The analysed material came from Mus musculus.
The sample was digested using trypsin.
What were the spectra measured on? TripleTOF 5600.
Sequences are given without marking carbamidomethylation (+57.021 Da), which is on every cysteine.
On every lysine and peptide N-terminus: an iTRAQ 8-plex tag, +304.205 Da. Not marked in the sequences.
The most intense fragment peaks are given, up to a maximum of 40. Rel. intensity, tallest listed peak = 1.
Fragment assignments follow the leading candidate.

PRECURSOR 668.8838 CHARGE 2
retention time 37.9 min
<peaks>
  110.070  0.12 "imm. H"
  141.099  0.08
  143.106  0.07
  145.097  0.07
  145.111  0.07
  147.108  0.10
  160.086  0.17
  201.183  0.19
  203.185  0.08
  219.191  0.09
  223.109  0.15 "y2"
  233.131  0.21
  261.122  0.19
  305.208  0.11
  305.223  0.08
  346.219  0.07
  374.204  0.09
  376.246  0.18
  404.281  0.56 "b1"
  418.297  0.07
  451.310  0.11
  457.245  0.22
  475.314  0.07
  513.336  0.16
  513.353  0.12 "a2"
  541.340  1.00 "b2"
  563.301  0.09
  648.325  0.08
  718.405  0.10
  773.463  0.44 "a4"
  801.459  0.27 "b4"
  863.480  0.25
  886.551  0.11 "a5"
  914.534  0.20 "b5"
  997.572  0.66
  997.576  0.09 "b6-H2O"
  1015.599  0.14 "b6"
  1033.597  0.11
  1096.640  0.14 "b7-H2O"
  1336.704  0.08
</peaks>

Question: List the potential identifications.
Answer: VHPYITVFG
Probability: 90%

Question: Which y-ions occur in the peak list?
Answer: y2.

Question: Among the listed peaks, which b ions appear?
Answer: b1, b2, b4, b5 and b6.

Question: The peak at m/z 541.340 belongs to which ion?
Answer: Ion: b2. m/z: 541.340. Corresponds to the first 2 residues (VH), charge 1+.